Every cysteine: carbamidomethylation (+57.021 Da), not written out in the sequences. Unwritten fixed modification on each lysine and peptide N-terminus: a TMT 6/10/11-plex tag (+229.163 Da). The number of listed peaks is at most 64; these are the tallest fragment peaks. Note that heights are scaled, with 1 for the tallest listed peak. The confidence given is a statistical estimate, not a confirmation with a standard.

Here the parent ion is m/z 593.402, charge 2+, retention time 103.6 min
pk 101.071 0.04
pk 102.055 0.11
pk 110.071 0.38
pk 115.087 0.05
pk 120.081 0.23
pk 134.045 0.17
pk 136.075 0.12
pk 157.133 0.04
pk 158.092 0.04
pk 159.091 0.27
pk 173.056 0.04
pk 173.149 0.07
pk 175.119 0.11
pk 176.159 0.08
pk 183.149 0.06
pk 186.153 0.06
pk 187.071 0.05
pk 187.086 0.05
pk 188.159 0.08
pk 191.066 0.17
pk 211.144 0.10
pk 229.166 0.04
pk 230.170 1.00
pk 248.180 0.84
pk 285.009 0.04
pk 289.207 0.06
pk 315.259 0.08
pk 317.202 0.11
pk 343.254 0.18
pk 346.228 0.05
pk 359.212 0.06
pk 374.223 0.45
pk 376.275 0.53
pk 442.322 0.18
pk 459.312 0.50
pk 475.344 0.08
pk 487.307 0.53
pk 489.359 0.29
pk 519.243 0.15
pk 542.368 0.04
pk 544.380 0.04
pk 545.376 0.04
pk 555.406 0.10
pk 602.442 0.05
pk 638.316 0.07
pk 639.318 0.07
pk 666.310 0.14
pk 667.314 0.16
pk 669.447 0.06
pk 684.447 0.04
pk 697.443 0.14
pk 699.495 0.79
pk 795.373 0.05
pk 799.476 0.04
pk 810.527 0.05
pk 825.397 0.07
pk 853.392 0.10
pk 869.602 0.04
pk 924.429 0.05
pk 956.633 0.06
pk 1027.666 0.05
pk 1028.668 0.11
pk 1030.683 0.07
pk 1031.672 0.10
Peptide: SGIPIIK
Probability correct: 80%
Also possible: SGLPLIK [15%]
I/L variants: identical fragment masses.
Matched peaks, assuming the first: whole tag at 230.170; y4 at 699.495; b3 at 487.307; y1 at 376.275; a3 at 459.312; b2 at 374.223; y2 at 489.359; b5 at 697.443; b1 at 317.202; a1 at 289.207; a5 at 669.447; b6 at 810.527; y3 at 602.442; a2 at 346.228; y6 at 869.602

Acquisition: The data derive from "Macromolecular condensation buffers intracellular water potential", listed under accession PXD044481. The sample comes from Mus musculus. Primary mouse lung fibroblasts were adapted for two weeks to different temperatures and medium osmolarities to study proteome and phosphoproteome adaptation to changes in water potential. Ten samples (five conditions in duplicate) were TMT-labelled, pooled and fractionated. Conditions of this sample: material: primary lung fibroblasts; tmt channels: control, hypoosmotic, hyperosmotic, low temperature, high temperature (duplicates) mixed in one run. Proteolysis was carried out with trypsin. Instrument: Q Exactive, HCD.